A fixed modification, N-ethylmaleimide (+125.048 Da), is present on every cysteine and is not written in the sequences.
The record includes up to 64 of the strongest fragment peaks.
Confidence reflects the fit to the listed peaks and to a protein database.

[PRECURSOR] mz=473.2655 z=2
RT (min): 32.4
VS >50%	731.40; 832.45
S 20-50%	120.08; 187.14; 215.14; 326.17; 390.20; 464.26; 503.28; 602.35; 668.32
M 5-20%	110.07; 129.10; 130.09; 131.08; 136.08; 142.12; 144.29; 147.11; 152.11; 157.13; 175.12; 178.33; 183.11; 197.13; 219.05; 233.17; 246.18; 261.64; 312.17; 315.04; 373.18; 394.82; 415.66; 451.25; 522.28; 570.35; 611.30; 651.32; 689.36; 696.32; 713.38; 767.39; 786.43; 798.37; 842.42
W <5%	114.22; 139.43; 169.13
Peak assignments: 147.11 [y1]; 390.20 [y3]; 503.28 [y4]; 602.35 [y5]; 731.40 [y6]; 832.45 [y7]; 215.14 [b2]; 129.10 [y1-H2O]; 130.09 [y1-NH3]; 373.18 [y3-NH3]; 713.38 [y6-H2O]; 197.13 [b2-H2O]; 326.17 [b3-H2O]; 187.14 [a2]; 464.26 [parent-H2O++]
Plausible peptides:
1. LTEVINEK: secure, 99%
Elemental formula: C41H72N10O15; Calculated monoisotopic mass: 944.5179 Da; Neutral mass: 944.516 Da; Order not shown by the fragments: N6-E7

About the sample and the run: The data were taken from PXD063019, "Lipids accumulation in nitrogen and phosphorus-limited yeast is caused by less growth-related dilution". Species listed for the study: Yarrowia lipolytica and Rhodotorula toruloides. Conditions of this sample: strain: IFO0880; material: cells; method: label-free data-dependent acquisition, Orbitrap Fusion Lumos. Peptides were generated by digestion with trypsin. Which fragmentation method? HCD.